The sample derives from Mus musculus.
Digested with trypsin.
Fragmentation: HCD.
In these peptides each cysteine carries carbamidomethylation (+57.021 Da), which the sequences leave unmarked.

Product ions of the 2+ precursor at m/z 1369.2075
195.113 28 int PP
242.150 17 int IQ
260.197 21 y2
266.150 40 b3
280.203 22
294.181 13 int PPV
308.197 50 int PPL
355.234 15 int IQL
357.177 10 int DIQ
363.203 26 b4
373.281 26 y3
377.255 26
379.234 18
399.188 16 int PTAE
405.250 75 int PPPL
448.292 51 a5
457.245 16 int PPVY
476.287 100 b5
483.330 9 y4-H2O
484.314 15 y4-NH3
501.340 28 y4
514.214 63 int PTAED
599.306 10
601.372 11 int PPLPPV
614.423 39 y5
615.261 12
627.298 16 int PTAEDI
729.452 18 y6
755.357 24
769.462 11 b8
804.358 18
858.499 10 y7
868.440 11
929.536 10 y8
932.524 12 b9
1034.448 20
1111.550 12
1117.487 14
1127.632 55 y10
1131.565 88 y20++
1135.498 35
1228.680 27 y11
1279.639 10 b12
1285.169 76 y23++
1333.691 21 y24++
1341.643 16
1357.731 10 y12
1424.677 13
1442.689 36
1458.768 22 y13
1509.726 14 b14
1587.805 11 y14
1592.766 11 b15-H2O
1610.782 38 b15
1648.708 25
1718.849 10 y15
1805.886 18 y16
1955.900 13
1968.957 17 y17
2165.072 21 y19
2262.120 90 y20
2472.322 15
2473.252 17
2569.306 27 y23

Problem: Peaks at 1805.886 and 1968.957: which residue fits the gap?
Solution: The gap is 163.071, which matches tyrosine (Y), residue mass 163.063.

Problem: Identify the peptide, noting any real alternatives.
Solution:
1. APPPLPPVYSMETETPTAEDIQLLK | high, 99%

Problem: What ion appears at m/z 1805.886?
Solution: The peak at m/z 1805.886 is the ion y16, which here means the last 16 residues (SMETETPTAEDIQLLK), charge 1+.